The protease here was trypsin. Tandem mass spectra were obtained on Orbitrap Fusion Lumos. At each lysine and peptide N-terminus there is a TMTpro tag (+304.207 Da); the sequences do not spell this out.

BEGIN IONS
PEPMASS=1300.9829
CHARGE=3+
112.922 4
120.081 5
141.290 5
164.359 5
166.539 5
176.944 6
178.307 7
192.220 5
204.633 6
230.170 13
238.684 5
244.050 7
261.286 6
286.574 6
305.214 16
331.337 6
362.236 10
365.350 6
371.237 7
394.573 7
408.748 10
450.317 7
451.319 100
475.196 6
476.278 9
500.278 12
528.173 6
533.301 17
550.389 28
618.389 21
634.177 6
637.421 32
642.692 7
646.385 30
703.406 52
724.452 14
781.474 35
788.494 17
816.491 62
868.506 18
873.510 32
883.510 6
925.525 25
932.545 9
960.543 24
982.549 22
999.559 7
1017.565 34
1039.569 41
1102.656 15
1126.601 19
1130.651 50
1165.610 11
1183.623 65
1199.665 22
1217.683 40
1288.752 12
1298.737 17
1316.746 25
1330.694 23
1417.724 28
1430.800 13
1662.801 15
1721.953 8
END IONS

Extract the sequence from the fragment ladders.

The precursor is at m/z 1300.9829, its charge is 3+, and its neutral mass is 3899.927 Da.

y series read C-terminus first; origin at water plus a proton (19.018):
y1 451.319: +432.301 = K(+304.21)
y2 550.389: +99.070 = V
y3 637.421: +87.032 = S
y4 724.452: +87.031 = S
y5 781.474: +57.022 = G
y6 868.506: +87.032 = S
y7 925.525: +57.019 = G
y8 982.549: +57.024 = G
y9 1039.569: +57.020 = G
y10 1126.601: +87.032 = S
y11 1183.623: +57.022 = G
y12 1330.694: +147.071 = F
y13 1417.724: +87.030 = S
y? 1662.801: +245.077 = a mass that would fit M + N
Between the last y ion and the whole peptide (MH+): 2238.13 = residues left unassigned

b-ion ladder, read starting at the N-terminus, from a single proton (1.007):
b1 362.236: +361.229 = G with the terminal +304.21
b? 476.278: +114.042 = a mass that would fit N, or G + G
b? 533.301: +57.023 = G
b? 646.385: +113.084 = L/I
b? 703.406: +57.021 = G
b? 816.491: +113.085 = L/I
b? 873.510: +57.019 = G
b? 960.543: +87.033 = S
b? 1017.565: +57.022 = G
b? 1130.651: +113.086 = L/I
b? 1217.683: +87.032 = S
b? 1316.746: +99.063 = V
b? 1430.800: +114.054 = a mass that would fit N, or G + G

Joining the ladders at b 1430.800 and y 1662.801: 808.34 = residues left unassigned

These steps get as far as G{114.042}GLGLGSGLSV{114.054}{808.34}{245.077}SFGSGGGSGSSVK, leaving the gaps open. Read L as L or I.

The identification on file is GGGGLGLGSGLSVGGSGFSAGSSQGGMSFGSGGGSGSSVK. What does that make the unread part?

114.042: GG, 114.043 by calculation
114.054: GG, 114.043 by calculation
808.34: SGFSAGSSQ, 808.335 by calculation
245.077: GGM, 245.083 by calculation
Its calculated mass is 3899.921 Da, and the precursor gives 3899.927.

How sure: 0.99
Interpreted peaks:
m/z 451.319: y1
m/z 1183.623: y11
m/z 816.491: b7
m/z 703.406: b6
m/z 1130.651: b11
m/z 1039.569: y9
m/z 1217.683: b12
m/z 781.474: y5
m/z 1017.565: b10
m/z 637.421: y3
m/z 873.510: b8
m/z 646.385: b5
m/z 1417.724: y13
m/z 550.389: y2
m/z 925.525: y7
m/z 1316.746: b13
m/z 960.543: b9
m/z 1330.694: y12
m/z 982.549: y8
m/z 1199.665: b12-H2O
m/z 618.389: a5
m/z 1126.601: y10
m/z 868.506: y6
m/z 533.301: b4
m/z 788.494: a7
m/z 1298.737: b13-H2O
m/z 305.214: whole tag
m/z 1102.656: a11
m/z 1662.801: y16
m/z 724.452: y4
m/z 1430.800: b15
m/z 1288.752: a13
m/z 1165.610: y11-H2O
m/z 362.236: b1
m/z 932.545: a9
m/z 476.278: b3
m/z 999.559: b10-H2O
m/z 120.081: F immonium